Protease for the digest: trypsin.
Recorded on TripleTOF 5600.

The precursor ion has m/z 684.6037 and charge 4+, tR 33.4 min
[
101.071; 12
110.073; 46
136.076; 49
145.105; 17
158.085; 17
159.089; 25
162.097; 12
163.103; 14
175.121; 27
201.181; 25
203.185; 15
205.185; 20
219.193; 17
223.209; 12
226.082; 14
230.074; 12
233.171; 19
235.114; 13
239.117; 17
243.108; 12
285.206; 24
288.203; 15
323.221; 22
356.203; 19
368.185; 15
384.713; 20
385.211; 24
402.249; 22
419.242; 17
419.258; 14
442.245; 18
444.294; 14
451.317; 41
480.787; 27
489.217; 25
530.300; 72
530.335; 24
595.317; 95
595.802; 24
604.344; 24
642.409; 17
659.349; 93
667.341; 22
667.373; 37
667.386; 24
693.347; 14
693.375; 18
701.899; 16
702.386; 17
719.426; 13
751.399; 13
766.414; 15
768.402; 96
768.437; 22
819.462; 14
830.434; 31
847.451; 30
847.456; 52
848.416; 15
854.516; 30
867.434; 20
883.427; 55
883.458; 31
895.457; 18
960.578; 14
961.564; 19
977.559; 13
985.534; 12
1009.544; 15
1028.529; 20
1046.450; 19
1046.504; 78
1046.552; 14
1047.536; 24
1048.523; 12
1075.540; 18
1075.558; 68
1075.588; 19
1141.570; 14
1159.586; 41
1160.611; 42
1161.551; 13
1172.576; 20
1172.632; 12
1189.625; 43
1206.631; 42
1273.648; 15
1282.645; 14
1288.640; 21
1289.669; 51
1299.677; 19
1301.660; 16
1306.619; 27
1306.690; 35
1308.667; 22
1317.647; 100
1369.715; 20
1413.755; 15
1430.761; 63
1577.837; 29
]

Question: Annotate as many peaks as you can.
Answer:
imm(Q): 101.07
imm(H): 110.07
imm(Y): 136.08
y(1): 175.12
y(2): 288.20
y(6)++: 384.71
y(3): 402.25
y(4): 530.30
y(5): 667.37
y(6)-NH3: 751.40
y(6): 768.40
a(4): 819.46
b(4)-NH3: 830.43
b(4): 847.46
y(7): 883.43
y(8): 1046.50
y(9)-H2O: 1141.57
y(9): 1159.59
y(10)-H2O: 1288.64
b(8)-NH3: 1299.68

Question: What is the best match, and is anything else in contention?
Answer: (+304.21)-RQEELNNQLFLYDTHQNLR (98%)

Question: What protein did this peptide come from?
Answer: Phosphoinositide phospholipase C (PLCG2, A0ABI7WHM1), residues 1283 to 1301.

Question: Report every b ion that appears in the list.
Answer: b4.

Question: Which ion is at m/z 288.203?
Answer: Identity of m/z 288.203: y(2) - the last 2 residues (LR), charge 1+.